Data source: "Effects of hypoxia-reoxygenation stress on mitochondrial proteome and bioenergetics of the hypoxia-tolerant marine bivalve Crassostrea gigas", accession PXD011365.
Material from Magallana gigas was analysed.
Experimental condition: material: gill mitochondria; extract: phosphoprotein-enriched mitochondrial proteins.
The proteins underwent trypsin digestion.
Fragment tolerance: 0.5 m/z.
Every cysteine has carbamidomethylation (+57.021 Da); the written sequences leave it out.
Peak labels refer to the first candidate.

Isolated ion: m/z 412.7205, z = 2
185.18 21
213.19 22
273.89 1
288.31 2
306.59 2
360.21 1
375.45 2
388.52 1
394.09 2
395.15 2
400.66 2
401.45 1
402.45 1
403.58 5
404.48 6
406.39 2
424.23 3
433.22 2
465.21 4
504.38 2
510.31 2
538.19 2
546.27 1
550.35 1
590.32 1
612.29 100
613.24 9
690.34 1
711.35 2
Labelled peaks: 185.18: a_2+ | 213.19: b_2+ | 288.31: y_3-NH3+ | 403.58: p-H2O++ | 465.21: y_4+ | 612.29: y_5+ | 613.24: y_5+ isotope | 711.35: y_6+
Top hit: LVFCTGK (95%)
Modified residues: only the fixed ones | Error: +0.3 ppm | Share of listed intensity explained: 82% | Residues whose order the peaks leave open: C4-K7